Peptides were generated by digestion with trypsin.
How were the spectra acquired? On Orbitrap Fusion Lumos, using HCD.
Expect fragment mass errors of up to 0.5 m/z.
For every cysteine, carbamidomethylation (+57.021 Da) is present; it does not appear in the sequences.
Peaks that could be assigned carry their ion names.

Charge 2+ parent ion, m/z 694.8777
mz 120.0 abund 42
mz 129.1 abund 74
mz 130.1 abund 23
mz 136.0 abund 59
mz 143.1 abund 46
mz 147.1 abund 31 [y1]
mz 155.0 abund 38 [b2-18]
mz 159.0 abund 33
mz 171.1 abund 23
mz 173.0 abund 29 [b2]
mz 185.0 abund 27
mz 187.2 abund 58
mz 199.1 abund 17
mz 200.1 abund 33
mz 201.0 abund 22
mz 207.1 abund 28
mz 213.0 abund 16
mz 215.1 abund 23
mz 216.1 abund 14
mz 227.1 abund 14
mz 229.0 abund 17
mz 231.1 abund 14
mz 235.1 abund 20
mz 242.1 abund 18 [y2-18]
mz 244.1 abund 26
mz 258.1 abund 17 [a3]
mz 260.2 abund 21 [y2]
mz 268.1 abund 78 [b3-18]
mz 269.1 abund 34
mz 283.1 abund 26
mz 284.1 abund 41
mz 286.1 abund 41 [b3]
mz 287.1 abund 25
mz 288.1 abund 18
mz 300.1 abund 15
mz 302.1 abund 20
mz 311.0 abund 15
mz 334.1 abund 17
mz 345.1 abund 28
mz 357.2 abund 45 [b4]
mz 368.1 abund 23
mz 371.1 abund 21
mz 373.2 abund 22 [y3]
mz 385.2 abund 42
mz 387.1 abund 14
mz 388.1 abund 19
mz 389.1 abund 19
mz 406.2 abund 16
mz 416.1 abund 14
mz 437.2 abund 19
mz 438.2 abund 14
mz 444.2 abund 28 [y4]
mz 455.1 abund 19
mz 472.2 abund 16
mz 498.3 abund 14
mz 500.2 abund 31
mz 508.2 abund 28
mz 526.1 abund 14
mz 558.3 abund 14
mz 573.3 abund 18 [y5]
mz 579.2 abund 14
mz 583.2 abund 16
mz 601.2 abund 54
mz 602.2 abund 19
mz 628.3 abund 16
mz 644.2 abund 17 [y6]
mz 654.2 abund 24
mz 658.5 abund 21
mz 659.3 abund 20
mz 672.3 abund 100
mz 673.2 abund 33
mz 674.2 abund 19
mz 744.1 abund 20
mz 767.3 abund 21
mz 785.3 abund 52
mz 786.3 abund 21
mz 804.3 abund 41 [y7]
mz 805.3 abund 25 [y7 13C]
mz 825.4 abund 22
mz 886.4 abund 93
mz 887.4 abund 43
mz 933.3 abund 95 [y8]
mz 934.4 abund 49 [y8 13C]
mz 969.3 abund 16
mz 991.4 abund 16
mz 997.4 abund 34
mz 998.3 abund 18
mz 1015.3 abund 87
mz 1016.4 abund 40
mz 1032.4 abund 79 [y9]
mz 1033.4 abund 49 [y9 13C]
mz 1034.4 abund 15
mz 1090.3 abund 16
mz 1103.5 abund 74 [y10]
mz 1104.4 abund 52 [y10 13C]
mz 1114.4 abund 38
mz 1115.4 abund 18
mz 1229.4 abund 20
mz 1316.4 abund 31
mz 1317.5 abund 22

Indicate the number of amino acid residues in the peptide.
Length: 13 residues.

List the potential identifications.
- ATIAVECAEALLK, near certain, 99%